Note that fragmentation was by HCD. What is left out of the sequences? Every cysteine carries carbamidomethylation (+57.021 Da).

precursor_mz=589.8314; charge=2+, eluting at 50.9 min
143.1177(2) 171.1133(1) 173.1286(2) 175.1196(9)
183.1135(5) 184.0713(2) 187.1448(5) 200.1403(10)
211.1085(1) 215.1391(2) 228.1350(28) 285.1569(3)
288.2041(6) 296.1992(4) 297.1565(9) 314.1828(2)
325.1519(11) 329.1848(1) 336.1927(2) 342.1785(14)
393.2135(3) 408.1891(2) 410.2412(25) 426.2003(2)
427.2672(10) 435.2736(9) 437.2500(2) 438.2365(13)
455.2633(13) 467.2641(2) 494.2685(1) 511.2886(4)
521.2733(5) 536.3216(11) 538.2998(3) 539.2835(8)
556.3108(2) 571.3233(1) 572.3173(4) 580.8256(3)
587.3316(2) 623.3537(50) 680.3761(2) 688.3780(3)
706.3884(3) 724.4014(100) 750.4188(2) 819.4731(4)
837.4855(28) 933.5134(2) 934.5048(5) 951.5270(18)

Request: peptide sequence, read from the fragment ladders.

From precursor m/z 589.8314 and charge 2+, the neutral mass comes to 1177.648 Da.

y series, read from the C-terminus, starting from water plus a proton (19.018):
y1 175.1196: +156.1018 = R
y2 288.2041: +113.0845 = L/I
y3 435.2736: +147.0695 = F
y4 536.3216: +101.0480 = T
y5 623.3537: +87.0321 = S
y6 724.4014: +101.0477 = T
y7 837.4855: +113.0841 = L/I
y8 951.5270: +114.0415 = N
Step from the final y ion to the whole peptide (MH+): 227.13 = a gap consistent with A + R, or L/I + N, or Q + V

For the b series, read from the N-terminus and start from a proton (1.007):
b 228.1350: +227.1277 = a gap consistent with A + R, or L/I + N, or Q + V
b 342.1785: +114.0435 = N
b 455.2633: +113.0848 = L/I
b 556.3108: +101.0475 = T

Reading, N- to C-terminus: <gap 227.1277>NLTSTFLR (unresolved stretches are given as masses). Leu and Ile weigh the same, so both are written L.

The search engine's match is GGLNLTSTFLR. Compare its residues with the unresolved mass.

GGL accounts for the 227.1277 gap (calc. 227.127).
Calculated mass 1177.646 Da; observed 1177.648 Da.

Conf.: secure
Interpreted peaks: 175.1196 y(1) +R; 288.2041 y(2) +L; 435.2736 y(3) +F; 536.3216 y(4) +T; 623.3537 y(5) +S; 724.4014 y(6) +T; 837.4855 y(7) +L; 951.5270 y(8) +N; 228.1350 b(3) +GGL; 342.1785 b(4) +N; 455.2633 b(5) +L; 556.3108 b(6) +T; 706.3884 y(6)-H2O; 819.4731 y(7)-H2O; 410.2412 y(7)-H2O²⁺; 933.5134 y(8)-H2O; 934.5048 y(8)-NH3; 467.2641 y(8)-H2O²⁺; 325.1519 b(4)-NH3; 437.2500 b(5)-H2O; 438.2365 b(5)-NH3; 538.2998 b(6)-H2O; 539.2835 b(6)-NH3; 200.1403 a(3); 314.1828 a(4); 427.2672 a(5); 580.8256 parent-H2O²⁺; 143.1177 int(GL-CO); 171.1133 int(GL); 187.1448 int(LT-CO); 215.1391 int(LT); 285.1569 int(GLN); 329.1848 int(NLT)